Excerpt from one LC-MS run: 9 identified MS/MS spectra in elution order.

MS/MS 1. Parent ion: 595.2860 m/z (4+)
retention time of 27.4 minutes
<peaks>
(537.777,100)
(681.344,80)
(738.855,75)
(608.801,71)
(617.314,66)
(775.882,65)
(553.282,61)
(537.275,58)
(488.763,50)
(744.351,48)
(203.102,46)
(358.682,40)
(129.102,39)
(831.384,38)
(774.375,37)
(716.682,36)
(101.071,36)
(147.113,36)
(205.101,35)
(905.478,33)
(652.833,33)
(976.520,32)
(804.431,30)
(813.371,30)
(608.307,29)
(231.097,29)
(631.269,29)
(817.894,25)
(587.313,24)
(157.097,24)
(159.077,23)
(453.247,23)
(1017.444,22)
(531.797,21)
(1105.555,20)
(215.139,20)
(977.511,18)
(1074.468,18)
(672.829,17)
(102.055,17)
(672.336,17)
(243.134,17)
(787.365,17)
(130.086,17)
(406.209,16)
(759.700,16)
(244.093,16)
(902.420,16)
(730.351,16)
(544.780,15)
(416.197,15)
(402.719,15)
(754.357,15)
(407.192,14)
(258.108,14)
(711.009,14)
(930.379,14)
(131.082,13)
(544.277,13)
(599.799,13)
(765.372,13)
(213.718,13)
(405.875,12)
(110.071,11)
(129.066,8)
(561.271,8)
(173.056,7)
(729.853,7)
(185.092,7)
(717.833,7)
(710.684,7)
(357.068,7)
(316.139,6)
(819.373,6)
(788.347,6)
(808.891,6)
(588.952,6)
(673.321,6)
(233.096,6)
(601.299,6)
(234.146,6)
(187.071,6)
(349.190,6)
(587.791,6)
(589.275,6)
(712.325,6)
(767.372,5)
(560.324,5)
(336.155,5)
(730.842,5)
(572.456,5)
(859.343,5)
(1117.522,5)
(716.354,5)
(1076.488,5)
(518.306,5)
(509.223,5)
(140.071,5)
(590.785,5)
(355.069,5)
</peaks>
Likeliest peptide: TEDRELSADGAQEATGTQRQSK
Confidence in the match: 99%
Chemical formula: C93H156N32O41 | Theoretical neutral mass: 2377.1106 Da | Taxon: Mus musculus | Neutral mass: 2377.115 Da
Assigned peaks:
m/z 147.113: y1
m/z 234.146: y2
m/z 518.306: y4
m/z 804.431: y7
m/z 402.719: y7(2+)
m/z 905.478: y8
m/z 453.247: y8(2+)
m/z 976.520: y9
m/z 488.763: y9(2+)
m/z 1105.555: y10
m/z 553.282: y10(2+)
m/z 617.314: y11(2+)
m/z 652.833: y12(2+)
m/z 681.344: y13(2+)
m/z 738.855: y14(2+)
m/z 774.375: y15(2+)
m/z 817.894: y16(2+)
m/z 716.682: y20(3+)
m/z 759.700: y21(3+)
m/z 231.097: b2
m/z 631.269: b5
m/z 316.139: b5(2+)
m/z 744.351: b6
m/z 831.384: b7
m/z 416.197: b7(2+)
m/z 902.420: b8
m/z 1017.444: b9
m/z 509.223: b9(2+)
m/z 1074.468: b10
m/z 129.102: y1-H2O
m/z 130.086: y1-NH3
m/z 544.277: y10-H2O(2+)
m/z 544.780: y10-NH3(2+)
m/z 608.307: y11-H2O(2+)
m/z 608.801: y11-NH3(2+)
m/z 672.336: y13-H2O(2+)
m/z 672.829: y13-NH3(2+)
m/z 729.853: y14-H2O(2+)
m/z 730.351: y14-NH3(2+)
m/z 765.372: y15-H2O(2+)
m/z 808.891: y16-H2O(2+)
m/z 813.371: b7-H2O
m/z 407.192: b7-H2O(2+)
m/z 203.102: a2
m/z 716.354: a6
m/z 590.785: p-H2O(4+)
m/z 129.066: int GA
m/z 131.082: int SA-CO
m/z 159.077: int SA
m/z 173.056: int DG
m/z 187.071: int AD
m/z 215.139: int EL-CO
m/z 243.134: int EL
m/z 244.093: int ADG
m/z 258.108: int QE
m/z 101.071: Imm-Q
m/z 102.055: Imm-E

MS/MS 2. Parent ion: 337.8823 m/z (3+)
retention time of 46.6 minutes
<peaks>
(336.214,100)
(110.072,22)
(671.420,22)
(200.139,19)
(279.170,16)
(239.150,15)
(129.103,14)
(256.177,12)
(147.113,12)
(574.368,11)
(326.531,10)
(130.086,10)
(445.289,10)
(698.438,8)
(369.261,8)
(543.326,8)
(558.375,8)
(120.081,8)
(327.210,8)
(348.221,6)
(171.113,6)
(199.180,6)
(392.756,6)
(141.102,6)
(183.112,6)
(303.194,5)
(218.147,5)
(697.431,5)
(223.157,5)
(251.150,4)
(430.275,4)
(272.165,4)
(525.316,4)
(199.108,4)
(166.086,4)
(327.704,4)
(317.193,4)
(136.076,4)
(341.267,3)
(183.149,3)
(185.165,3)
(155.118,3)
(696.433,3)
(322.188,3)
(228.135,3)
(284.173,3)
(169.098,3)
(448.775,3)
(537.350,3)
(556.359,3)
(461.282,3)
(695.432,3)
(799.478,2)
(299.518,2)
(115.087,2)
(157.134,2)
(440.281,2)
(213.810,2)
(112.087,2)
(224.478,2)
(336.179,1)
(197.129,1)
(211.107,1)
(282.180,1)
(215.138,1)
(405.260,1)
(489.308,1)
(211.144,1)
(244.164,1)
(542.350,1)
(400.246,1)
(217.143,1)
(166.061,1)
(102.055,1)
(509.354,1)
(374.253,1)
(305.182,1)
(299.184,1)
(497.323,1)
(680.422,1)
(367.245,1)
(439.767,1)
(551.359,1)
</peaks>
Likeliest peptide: NLIPLRASK
Confidence in the match: 99%
Chemical formula: C45H82N14O12 | Theoretical neutral mass: 1010.6237 Da | Taxon: Mus musculus | Neutral mass: 1010.625 Da
Assigned peaks:
m/z 147.113: y1
m/z 305.182: y3
m/z 461.282: y4
m/z 574.368: y5
m/z 671.420: y6
m/z 336.214: y6(2+)
m/z 224.478: y6(3+)
m/z 392.756: y7(2+)
m/z 228.135: b2
m/z 551.359: b5
m/z 129.103: y1-H2O
m/z 130.086: y1-NH3
m/z 556.359: y5-H2O
m/z 279.170: y5-NH3(2+)
m/z 327.210: y6-H2O(2+)
m/z 327.704: y6-NH3(2+)
m/z 211.107: b2-NH3
m/z 200.139: a2
m/z 183.149: int IP-CO
m/z 211.144: int IP
m/z 367.245: int PLR
m/z 525.316: int PLRAS
m/z 112.087: Imm-R-NH3
Another precursor seems to contribute: VRLPALHIAARK, 4+, precursor 336.97. Ions: b2 256.177, b3 369.261, y3 374.253, y4 445.289, b5 537.350, y5 558.375, y6 695.432

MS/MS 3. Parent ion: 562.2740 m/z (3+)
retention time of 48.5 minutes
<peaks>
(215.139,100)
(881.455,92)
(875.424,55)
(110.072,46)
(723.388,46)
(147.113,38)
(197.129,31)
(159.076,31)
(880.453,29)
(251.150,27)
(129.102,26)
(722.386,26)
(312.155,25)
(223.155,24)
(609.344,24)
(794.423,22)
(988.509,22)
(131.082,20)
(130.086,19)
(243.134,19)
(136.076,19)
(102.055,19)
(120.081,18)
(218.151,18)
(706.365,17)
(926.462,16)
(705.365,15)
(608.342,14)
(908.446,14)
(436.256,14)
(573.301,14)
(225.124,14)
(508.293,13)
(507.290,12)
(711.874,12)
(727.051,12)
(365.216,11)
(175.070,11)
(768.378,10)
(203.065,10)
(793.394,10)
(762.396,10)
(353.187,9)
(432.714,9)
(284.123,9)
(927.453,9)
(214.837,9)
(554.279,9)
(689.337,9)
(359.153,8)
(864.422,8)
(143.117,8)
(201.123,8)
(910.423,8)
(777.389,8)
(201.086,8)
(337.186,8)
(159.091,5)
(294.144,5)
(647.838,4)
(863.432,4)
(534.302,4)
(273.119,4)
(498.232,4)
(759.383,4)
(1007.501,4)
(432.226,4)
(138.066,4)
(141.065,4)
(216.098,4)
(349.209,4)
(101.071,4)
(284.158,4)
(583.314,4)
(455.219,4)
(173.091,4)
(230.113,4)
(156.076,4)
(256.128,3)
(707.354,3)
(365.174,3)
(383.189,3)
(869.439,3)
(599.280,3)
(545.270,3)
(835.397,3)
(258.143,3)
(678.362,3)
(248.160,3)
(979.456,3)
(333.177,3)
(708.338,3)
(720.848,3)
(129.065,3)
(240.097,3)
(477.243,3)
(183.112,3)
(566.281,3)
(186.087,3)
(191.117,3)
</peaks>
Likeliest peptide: DSVSAAEVGTGQYATTK
Confidence in the match: 90%
Chemical formula: C70H113N19O29 | Theoretical neutral mass: 1683.7952 Da | Neutral mass: 1683.800 Da
Assigned peaks:
m/z 147.113: y1
m/z 248.160: y2
m/z 349.209: y3
m/z 583.314: y5
m/z 768.378: y7
m/z 869.439: y8
m/z 926.462: y9
m/z 203.065: b2
m/z 129.102: y1-H2O
m/z 130.086: y1-NH3
m/z 566.281: y5-NH3
m/z 908.446: y9-H2O
m/z 455.219: y9-NH3(2+)
m/z 1007.501: y10-H2O
m/z 284.123: b3-H2O
m/z 175.070: a2
m/z 101.071: Imm-Q
m/z 102.055: Imm-E
m/z 136.076: Imm-Y

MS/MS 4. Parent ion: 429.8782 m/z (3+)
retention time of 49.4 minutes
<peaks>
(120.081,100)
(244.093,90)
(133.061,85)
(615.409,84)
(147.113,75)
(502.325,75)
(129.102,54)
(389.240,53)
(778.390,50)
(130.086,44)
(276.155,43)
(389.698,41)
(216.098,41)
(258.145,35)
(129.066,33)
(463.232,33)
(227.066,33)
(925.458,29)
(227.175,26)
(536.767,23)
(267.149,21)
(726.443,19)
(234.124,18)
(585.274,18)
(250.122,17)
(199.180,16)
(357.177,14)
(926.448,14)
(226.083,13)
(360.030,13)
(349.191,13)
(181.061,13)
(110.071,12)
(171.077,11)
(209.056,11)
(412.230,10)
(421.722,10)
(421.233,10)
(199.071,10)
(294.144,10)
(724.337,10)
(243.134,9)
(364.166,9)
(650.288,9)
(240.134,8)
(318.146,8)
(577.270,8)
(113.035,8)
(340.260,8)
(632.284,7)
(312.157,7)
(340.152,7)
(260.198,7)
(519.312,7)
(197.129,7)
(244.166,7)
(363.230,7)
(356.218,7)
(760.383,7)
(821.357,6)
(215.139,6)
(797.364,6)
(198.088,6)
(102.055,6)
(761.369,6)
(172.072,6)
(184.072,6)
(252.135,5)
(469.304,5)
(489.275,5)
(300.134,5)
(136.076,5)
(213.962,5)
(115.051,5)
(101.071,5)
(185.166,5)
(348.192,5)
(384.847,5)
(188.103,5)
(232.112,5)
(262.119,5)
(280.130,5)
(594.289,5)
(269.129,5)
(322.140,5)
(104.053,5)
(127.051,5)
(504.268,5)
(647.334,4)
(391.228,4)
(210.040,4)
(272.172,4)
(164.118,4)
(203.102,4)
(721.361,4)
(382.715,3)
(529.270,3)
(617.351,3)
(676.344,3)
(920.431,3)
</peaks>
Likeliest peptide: TNFFGTRDVCK
Confidence in the match: 99%
Chemical formula: C56H86N16O17S | Theoretical neutral mass: 1286.6078 Da | Neutral mass: 1286.613 Da
Assigned peaks:
m/z 147.113: y1
m/z 250.122: y2
m/z 349.191: y3
m/z 721.361: y6
m/z 778.390: y7
m/z 389.698: y7(2+)
m/z 925.458: y8
m/z 463.232: y8(2+)
m/z 536.767: y9(2+)
m/z 216.098: b2
m/z 129.102: y1-H2O
m/z 130.086: y1-NH3
m/z 232.112: y2-H2O
m/z 760.383: y7-H2O
m/z 761.369: y7-NH3
m/z 585.274: y10-NH3(2+)
m/z 198.088: b2-H2O
m/z 199.071: b2-NH3
m/z 650.288: b6-H2O
m/z 188.103: a2
m/z 120.081: Imm-F

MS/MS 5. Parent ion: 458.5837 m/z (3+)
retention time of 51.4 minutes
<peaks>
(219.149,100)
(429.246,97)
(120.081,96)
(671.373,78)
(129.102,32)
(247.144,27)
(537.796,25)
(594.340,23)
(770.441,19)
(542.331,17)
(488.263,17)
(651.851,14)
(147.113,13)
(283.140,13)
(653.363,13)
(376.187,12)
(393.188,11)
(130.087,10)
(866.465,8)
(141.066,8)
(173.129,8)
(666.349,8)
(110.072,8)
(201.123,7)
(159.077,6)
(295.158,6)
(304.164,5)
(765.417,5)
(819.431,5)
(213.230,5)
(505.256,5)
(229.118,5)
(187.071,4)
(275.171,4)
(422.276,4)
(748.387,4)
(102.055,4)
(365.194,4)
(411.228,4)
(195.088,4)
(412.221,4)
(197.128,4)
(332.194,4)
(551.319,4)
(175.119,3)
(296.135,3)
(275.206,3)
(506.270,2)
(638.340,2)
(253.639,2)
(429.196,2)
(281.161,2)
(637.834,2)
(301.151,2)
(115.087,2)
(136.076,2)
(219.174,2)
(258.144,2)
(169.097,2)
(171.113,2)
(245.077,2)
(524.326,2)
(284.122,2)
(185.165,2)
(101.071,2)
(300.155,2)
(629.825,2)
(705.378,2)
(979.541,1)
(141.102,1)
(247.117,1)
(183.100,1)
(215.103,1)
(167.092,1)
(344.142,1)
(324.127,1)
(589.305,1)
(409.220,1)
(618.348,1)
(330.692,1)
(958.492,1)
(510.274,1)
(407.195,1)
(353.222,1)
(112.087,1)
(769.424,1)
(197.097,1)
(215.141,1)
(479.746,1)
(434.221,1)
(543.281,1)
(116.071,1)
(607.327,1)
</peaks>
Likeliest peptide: ADLVNRSIAQMR
Confidence in the match: 90%
Chemical formula: C56H100N20O18S | Theoretical neutral mass: 1372.7245 Da | Taxon: Mus musculus | Neutral mass: 1372.729 Da
Assigned peaks:
m/z 175.119: y1
m/z 434.221: y3
m/z 505.256: y4
m/z 618.348: y5
m/z 705.378: y6
m/z 488.263: y8(2+)
m/z 537.796: y9(2+)
m/z 594.340: y10(2+)
m/z 651.851: y11(2+)
m/z 187.071: b2
m/z 300.155: b3
m/z 958.492: y8-NH3
m/z 479.746: y8-NH3(2+)
m/z 159.077: a2
m/z 101.071: Imm-Q
m/z 112.087: Imm-R-NH3
Another precursor seems to contribute: FVEIPGQK, 2+, precursor 459.26. Ions: y1 147.113, b2 247.144, y2 275.171, y3 332.194, b3 376.187, y4 429.246, y5 542.331, y6 671.373, y7 770.441

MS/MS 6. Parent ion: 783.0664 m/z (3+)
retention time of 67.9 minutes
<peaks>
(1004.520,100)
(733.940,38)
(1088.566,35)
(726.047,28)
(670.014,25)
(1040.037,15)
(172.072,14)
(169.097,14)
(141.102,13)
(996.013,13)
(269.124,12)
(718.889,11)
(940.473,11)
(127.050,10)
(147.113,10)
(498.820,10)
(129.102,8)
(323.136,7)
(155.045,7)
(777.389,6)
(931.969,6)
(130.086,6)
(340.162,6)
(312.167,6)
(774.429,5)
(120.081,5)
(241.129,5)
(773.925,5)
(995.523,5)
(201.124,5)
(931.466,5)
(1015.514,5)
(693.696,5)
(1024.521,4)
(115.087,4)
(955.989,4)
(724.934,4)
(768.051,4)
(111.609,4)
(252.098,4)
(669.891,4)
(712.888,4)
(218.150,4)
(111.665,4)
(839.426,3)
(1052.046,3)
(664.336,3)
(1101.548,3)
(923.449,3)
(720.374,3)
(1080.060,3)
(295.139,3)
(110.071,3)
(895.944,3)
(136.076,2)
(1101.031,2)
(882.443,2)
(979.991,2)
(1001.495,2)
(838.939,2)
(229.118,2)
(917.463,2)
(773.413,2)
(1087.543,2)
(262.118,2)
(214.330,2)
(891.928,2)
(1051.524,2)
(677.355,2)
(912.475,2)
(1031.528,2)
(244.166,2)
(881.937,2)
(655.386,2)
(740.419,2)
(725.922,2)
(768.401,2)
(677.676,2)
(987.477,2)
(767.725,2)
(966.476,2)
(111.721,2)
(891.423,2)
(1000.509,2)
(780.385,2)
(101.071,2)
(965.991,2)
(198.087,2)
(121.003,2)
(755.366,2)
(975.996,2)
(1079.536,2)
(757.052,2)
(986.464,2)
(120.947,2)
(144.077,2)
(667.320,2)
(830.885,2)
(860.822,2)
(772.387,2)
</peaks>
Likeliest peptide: GNPAPSFHWTRNSRFFNIAK
Confidence in the match: 90%
Chemical formula: C108H155N33O27 | Theoretical neutral mass: 2346.1770 Da | Taxon: Mus musculus | Neutral mass: 2346.177 Da
Assigned peaks:
m/z 147.113: y1
m/z 218.150: y2
m/z 838.939: y13(2+)
m/z 912.475: y14(2+)
m/z 955.989: y15(2+)
m/z 1004.520: y16(2+)
m/z 1040.037: y17(2+)
m/z 693.696: y17(3+)
m/z 1088.566: y18(2+)
m/z 726.047: y18(3+)
m/z 172.072: b2
m/z 269.124: b3
m/z 340.162: b4
m/z 129.102: y1-H2O
m/z 130.086: y1-NH3
m/z 201.124: y2-NH3
m/z 995.523: y16-H2O(2+)
m/z 996.013: y16-NH3(2+)
m/z 1031.528: y17-NH3(2+)
m/z 1080.060: y18-NH3(2+)
m/z 155.045: b2-NH3
m/z 252.098: b3-NH3
m/z 323.136: b4-NH3
m/z 144.077: a2
m/z 241.129: a3
m/z 312.167: a4
m/z 777.389: p-NH3(3+)
m/z 141.102: int PA-CO
m/z 169.097: int PA
m/z 262.118: int FN
m/z 110.071: Imm-H
m/z 120.081: Imm-F

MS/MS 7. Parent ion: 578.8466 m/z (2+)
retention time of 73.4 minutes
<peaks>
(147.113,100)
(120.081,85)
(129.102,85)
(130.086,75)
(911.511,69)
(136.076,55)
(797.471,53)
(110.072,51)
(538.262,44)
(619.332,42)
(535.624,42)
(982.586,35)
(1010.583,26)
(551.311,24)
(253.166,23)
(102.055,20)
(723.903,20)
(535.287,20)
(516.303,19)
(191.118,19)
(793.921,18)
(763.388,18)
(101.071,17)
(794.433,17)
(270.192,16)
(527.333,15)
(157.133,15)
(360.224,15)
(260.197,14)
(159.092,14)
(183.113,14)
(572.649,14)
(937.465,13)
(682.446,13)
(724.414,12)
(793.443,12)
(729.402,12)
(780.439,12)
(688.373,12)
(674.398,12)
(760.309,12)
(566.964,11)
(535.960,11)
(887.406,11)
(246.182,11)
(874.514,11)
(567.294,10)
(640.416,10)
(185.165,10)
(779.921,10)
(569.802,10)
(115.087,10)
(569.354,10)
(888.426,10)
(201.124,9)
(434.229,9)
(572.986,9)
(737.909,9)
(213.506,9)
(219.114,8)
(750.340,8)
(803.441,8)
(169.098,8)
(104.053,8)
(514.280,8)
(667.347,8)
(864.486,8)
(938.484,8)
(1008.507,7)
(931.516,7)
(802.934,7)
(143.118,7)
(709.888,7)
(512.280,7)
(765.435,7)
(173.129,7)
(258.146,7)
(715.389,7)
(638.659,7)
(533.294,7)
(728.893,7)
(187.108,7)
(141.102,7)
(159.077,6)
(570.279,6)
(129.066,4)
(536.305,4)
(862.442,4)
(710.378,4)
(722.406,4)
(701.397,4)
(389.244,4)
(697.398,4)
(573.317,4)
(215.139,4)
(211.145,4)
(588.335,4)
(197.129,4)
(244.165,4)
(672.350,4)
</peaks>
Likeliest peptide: LRWLLDNVK
Confidence in the match: 99%
Chemical formula: C54H89N15O13 | Theoretical neutral mass: 1155.6764 Da | Taxon: Mus musculus | Neutral mass: 1155.679 Da
Assigned peaks:
m/z 147.113: y1
m/z 246.182: y2
m/z 360.224: y3
m/z 588.335: y5
m/z 270.192: b2
m/z 569.354: b4
m/z 682.446: b5
m/z 797.471: b6
m/z 911.511: b7
m/z 1010.583: b8
m/z 129.102: y1-H2O
m/z 130.086: y1-NH3
m/z 253.166: b2-NH3
m/z 780.439: b6-NH3
m/z 982.586: a8
m/z 159.092: Imm-W
Another precursor seems to contribute: LYRLQLSVTEVGTEK, 3+, precursor 579.32. Ions: y4 434.229, y5 533.294, b5 674.398, y7 763.388, b7 874.514

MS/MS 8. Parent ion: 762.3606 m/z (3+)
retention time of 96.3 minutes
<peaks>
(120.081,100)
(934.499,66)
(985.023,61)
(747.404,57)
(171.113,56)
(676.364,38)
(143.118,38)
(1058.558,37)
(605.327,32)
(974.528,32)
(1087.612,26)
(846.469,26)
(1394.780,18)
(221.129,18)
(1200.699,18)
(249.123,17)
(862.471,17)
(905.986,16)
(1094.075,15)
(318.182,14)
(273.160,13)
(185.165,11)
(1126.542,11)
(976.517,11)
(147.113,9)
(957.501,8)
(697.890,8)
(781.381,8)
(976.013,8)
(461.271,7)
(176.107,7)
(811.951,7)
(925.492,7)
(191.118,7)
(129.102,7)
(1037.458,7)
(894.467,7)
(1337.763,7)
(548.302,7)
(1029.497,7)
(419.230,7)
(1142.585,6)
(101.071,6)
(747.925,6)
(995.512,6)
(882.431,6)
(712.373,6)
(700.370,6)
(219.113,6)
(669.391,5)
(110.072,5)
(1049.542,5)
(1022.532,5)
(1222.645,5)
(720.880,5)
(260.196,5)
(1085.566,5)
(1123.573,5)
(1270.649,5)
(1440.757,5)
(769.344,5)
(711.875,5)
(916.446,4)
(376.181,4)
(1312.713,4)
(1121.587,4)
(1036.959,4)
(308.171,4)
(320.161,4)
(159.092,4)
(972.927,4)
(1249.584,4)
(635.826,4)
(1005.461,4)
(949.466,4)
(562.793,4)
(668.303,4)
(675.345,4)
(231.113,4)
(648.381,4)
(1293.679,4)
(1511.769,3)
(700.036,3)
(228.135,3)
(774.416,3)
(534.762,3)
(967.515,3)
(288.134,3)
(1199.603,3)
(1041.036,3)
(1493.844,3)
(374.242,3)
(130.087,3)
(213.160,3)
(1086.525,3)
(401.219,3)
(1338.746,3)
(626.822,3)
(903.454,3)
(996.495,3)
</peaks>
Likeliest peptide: LVQYLRECEDVM(+15.99)DWINDK
Confidence in the match: 90%
Chemical formula: C99H153N25O33S2 | Theoretical neutral mass: 2284.0504 Da | Taxon: Mus musculus | Neutral mass: 2284.060 Da
Assigned peaks:
m/z 147.113: y1
m/z 376.181: y3
m/z 675.345: y5
m/z 972.927: y15(2+)
m/z 1036.959: y16(2+)
m/z 213.160: b2
m/z 1249.584: b10
m/z 129.102: y1-H2O
m/z 130.087: y1-NH3
m/z 185.165: a2
m/z 101.071: Imm-Q
m/z 159.092: Imm-W
m/z 1037.458: y16(2+) iso1
Another precursor seems to contribute: VAFTGSTEVGHLIQVAAGSSNLK, 3+, precursor 762.74. Ions: b2 171.113, y2 260.196, b3 318.182, y3 374.242, b4 419.230, y4 461.271, y5 548.302, y6 605.327, y7 676.364, y8 747.404, y9 846.469, b10 949.466, y10 974.528, b11 1086.525, y11 1087.612, b12 1199.603, y12 1200.699, y14 1394.780, y15 1493.844

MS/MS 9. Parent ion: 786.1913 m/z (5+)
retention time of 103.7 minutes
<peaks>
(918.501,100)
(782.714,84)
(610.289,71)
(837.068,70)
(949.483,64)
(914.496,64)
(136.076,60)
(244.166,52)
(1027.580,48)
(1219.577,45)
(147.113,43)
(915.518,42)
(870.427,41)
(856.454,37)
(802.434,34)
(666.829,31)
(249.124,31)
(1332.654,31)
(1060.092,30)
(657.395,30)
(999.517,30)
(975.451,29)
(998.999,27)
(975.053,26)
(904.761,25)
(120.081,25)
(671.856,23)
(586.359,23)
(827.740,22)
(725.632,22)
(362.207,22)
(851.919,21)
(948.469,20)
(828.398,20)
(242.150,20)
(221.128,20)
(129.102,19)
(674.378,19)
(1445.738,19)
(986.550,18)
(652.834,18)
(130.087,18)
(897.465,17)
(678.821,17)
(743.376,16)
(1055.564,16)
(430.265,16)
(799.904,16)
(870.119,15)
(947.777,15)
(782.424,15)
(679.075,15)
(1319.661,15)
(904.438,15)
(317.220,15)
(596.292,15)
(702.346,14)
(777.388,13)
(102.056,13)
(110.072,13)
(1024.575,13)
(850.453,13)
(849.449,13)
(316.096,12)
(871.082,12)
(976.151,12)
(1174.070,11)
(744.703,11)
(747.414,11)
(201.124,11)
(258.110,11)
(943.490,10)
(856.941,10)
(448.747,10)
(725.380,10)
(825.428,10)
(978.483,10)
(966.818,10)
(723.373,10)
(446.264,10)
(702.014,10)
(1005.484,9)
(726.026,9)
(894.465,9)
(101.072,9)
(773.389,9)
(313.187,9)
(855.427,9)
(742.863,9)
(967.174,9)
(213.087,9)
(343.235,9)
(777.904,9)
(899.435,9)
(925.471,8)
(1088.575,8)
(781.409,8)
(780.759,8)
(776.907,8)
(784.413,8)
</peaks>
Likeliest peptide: DNIRLRSSPSFSSLHYQDAGNYVCETALQEVEGLK
Confidence in the match: 90%
Chemical formula: C169H264N48O58S | Theoretical neutral mass: 3925.8905 Da | Taxon: Mus musculus | Neutral mass: 3925.920 Da
Assigned peaks:
m/z 147.113: y1
m/z 317.220: y3
m/z 446.264: y4
m/z 674.378: y6
m/z 802.434: y7
m/z 915.518: y8
m/z 986.550: y9
m/z 1319.661: y12
m/z 849.449: b15(2+)
m/z 702.014: b18(3+)
m/z 744.703: b20(3+)
m/z 782.714: b21(3+)
m/z 837.068: b22(3+)
m/z 904.438: b24(3+)
m/z 129.102: y1-H2O
m/z 130.087: y1-NH3
m/z 784.413: y7-H2O
m/z 671.856: b12-H2O(2+)
m/z 313.187: int ALQ
m/z 101.072: Imm-Q
m/z 102.056: Imm-E
m/z 110.072: Imm-H
m/z 120.081: Imm-F
m/z 136.076: Imm-Y
m/z 702.346: b18(3+) iso1

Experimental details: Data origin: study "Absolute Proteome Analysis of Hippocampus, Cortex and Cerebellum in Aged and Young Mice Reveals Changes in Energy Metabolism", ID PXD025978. organism=Mus musculus. The sample: strain: C57BL/10J; extract: SDS lysate, MED FASP LysC and trypsin digest. The peptides result from digestion with trypsin. Peptides were fragmented with HCD and the spectra were recorded on Q Exactive HF.